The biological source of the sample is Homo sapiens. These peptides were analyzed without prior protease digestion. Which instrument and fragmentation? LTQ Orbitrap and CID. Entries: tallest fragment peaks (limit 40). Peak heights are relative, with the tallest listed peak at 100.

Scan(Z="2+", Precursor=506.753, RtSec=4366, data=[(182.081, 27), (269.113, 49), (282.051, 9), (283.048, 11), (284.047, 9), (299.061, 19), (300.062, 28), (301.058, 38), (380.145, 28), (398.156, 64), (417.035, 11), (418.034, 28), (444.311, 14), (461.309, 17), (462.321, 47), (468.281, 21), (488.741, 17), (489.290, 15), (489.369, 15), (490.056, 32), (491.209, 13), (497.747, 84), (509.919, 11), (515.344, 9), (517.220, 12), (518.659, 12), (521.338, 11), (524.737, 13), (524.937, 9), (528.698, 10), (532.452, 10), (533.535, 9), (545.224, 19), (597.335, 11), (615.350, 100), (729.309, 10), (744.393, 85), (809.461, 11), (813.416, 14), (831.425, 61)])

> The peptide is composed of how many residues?
It has 9 residues.

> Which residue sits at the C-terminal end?
Y (tyrosine).

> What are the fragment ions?
y1 182.081
y2 269.113
y3-H2O 380.145
y3 398.156
b5 468.281
prec-H2O²⁺ 497.747
y4 545.224
b6-H2O 597.335
b6 615.350
y6 729.309
b7 744.393
b8-H2O 813.416
b8 831.425

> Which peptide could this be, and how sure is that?
#1 LLGPSFESY (prob. 99%)

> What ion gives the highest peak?
At m/z 615.350: b6, corresponding to the first 6 residues (LLGPSF), charge 1+.